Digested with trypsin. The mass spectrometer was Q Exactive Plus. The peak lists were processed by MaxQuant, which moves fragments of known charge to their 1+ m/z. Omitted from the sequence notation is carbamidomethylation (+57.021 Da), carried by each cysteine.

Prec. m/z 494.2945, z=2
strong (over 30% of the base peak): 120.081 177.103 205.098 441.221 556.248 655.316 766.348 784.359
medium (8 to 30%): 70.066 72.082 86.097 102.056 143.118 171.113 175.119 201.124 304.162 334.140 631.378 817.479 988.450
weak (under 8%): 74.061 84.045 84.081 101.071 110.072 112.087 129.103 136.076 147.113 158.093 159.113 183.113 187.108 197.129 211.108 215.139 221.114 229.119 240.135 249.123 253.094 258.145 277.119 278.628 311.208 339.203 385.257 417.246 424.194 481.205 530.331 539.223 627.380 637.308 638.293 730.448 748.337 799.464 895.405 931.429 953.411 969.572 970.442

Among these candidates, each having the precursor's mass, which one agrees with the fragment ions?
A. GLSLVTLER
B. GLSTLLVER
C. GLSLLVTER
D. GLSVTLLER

Candidate D. The counts of b and y ions that match are 7 for A, 6 for B, 6 for C and 9 for D.

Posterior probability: 0.99
Explained peaks:
m/z 72.08: imm. V
m/z 74.06: imm. T
m/z 84.05: imm. E-H2O
m/z 86.10: imm. L/I
m/z 102.06: imm. E
m/z 112.09: imm. R-NH3
m/z 143.12: a2
m/z 158.09: y1-NH3
m/z 171.11: b2
m/z 175.12: y1
m/z 240.14: b3-H2O
m/z 258.15: b3
m/z 304.16: y2
m/z 339.20: b4-H2O
m/z 417.25: y3
m/z 530.33: y4
m/z 631.38: y5
m/z 730.45: y6
m/z 799.46: y7-H2O
m/z 817.48: y7